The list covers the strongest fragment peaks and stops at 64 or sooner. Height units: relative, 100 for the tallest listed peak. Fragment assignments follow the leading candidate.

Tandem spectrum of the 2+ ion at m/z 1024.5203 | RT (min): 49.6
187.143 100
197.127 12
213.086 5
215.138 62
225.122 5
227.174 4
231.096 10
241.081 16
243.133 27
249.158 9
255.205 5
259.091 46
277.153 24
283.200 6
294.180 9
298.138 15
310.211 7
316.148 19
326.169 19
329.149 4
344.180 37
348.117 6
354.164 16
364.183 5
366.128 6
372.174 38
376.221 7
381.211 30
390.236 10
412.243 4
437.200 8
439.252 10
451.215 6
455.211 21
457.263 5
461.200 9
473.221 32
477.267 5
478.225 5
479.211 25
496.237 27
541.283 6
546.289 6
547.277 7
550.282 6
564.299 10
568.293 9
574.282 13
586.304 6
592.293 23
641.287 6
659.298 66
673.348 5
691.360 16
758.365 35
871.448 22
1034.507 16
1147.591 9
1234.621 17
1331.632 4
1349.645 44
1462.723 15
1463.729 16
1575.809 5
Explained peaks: 294.18 y2, 381.21 y3, 496.24 y4, 659.30 y5, 758.37 y6, 871.45 y7, 1034.51 y8, 1147.59 y9, 1234.62 y10, 1349.65 y11, 1462.72 y12, 1575.81 y13, 215.14 b2, 344.18 b3, 473.22 b4, 586.30 b5, 277.15 y2-NH3, 364.18 y3-NH3, 478.23 y4-H2O, 479.21 y4-NH3, 641.29 y5-H2O, 1331.63 y11-H2O, 197.13 b2-H2O, 326.17 b3-H2O, 455.21 b4-H2O, 568.29 b5-H2O, 187.14 a2, 225.12 int. LE-H2O, 227.17 int. LL, 231.10 int. EE-CO, 241.08 int. EE-H2O, 243.13 int. LE, 259.09 int. EE, 298.14 int. LDS-H2O, 316.15 int. LDS, 348.12 int. YDS-H2O, 354.16 int. LEE-H2O, 366.13 int. YDS, 372.17 int. LEE, 376.22 int. YLV, 390.24 int. LYL, 477.27 int. SLYL, 1463.73 y12 isotope
Putative peptide: TLEELLDSLYLVYDSFK
Estimated confidence: near certain, 99%
Precursor mass error: -6.9 ppm; Bond coverage: 14 of 16; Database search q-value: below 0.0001; Organism: Flavobacterium johnsoniae; Precursor neutral mass: 2047.026 Da; Order taken from the database: T1-L2, F16-K17

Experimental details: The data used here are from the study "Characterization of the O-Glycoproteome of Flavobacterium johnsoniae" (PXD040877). Species sampled: Flavobacterium johnsoniae UW101. The sample: strain: UW101; material: soluble fraction; extract: SDS-PAGE gel bands, trypsin digest. Proteins were digested with trypsin. Tandem mass spectra were obtained on Orbitrap Fusion Lumos.